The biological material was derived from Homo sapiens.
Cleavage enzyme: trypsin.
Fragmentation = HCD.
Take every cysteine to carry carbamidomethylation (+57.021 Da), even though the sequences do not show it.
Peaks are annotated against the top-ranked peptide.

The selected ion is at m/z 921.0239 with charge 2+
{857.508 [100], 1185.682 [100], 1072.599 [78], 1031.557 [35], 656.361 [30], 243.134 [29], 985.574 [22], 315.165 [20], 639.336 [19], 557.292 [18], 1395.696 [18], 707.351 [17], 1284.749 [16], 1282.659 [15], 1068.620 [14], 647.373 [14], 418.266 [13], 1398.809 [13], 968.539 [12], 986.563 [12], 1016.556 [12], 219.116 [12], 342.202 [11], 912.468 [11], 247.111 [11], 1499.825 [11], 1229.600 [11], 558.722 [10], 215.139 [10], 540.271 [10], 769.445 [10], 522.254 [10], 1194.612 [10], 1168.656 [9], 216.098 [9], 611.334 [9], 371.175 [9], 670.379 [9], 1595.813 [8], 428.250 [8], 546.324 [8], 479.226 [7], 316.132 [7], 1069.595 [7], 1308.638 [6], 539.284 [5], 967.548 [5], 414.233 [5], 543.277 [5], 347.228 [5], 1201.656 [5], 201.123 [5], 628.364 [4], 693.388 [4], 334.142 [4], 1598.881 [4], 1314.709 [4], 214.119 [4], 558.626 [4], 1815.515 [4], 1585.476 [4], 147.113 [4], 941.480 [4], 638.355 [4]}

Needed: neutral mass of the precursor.
A neutral mass of 1840.033 Da follows from (m/z − 1.00728) × 2.

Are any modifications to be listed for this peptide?
Affirmative: deamidation on Q2.

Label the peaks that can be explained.
147.113: y1 +K | 347.228: y3 +TV | 418.266: y4 +A | 546.324: y5 +Q | 647.373: y6 +T | 857.508: y8 +PL | 985.574: y9 +Q | 1072.599: y10 +S | 1185.682: y11 +L | 1284.749: y12 +V | 243.134: b2 +LQ[Deamidated] | 342.202: b3 +V | 557.292: b5 +TN | 656.361: b6 +V | 769.445: b7 +L | 967.548: y9-H2O | 968.539: y9-NH3 | 1168.656: y11-NH3 | 539.284: b5-H2O | 540.271: b5-NH3 | 638.355: b6-H2O | 639.336: b6-NH3 | 215.139: a2 | 628.364: a6 | 201.123: VT internal | 214.119: NV internal | 216.098: TN internal | 315.165: VTN internal | 414.233: VTNV internal | 428.250: TNVL internal

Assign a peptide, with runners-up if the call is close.
1. LQ[Deamidated]VTNVLSQPLTQATVK, firm
Likely co-fragmented peptide: M[Oxidation]VSISNYPLSAALTCAK, 2+, precursor 921.46. Ions: 247.111: b2 | 334.142: b3 | 479.226: y4 | 1031.557: y10 | 1194.612: y11 | 1395.696: y13 | 1595.813: y15